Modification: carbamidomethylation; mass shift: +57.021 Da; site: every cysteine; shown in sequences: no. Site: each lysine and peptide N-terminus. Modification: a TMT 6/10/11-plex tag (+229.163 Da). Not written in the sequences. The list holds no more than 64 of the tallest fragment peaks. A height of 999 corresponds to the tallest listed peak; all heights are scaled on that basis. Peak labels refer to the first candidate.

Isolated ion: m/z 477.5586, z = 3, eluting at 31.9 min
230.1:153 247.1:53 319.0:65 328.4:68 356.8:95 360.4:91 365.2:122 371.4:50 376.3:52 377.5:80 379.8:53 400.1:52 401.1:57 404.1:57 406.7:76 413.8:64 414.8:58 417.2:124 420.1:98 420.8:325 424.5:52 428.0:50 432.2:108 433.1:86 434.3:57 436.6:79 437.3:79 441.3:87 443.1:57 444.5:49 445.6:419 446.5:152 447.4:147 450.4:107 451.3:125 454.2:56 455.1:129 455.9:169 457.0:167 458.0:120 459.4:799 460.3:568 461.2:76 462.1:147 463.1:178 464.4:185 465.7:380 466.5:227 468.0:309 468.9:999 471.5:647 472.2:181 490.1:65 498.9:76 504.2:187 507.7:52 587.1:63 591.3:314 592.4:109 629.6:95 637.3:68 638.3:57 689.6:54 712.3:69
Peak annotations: 356.8 b6(2+), 360.4 y7(2+) or y3, 417.2 y4, 420.8 b7(2+), 432.2 y9(2+), 464.4 b8(2+), 471.5 parent-H2O(3+), 504.2 y5 or y11(2+), 507.7 b9(2+), 591.3 y6, 592.4 y6 13C, 637.3 b5-H2O, 712.3 b6
Peptide call: HGSGSGQSSGFGH (0.99)
Precursor mass error: +0.2 ppm | Backbone bonds with an ion: 5 of 12 | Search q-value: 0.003 | Source protein: Hornerin (HRNR, Q86YZ3) | Termini: one end was not made by the enzyme

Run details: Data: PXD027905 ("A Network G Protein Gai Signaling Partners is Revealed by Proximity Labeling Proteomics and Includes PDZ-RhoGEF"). The material is from Homo sapiens. Enzyme: trypsin. Precursors were fragmented using CID; instrument: Orbitrap Fusion. Fragment masses are of low resolution, good to about 0.5 m/z.